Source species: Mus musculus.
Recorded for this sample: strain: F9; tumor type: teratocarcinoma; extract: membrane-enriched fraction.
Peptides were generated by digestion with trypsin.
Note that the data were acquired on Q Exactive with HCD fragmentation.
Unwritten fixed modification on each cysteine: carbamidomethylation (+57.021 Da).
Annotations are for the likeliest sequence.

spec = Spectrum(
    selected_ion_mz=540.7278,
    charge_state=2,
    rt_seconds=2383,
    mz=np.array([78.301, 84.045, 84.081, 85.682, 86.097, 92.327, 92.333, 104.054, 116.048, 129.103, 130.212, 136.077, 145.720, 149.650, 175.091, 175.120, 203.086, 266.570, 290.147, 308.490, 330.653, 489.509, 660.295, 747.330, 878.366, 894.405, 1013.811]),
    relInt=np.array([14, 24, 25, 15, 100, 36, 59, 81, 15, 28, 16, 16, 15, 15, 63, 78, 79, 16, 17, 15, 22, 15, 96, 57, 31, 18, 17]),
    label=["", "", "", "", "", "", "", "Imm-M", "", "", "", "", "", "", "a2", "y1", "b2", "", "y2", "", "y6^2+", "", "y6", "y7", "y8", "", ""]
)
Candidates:
  MAMSPASDDR - firm
Molecular formula: C41H69N13O17S2 | Theoretical neutral mass: 1079.4376 Da | Bonds covered: 5 of 9 | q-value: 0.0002 | Protein match: Glypican-1 (Gpc1, Q9QZF2) | Position in protein: 404-413 | Taxon: Mus musculus | Neutral mass: 1079.441 Da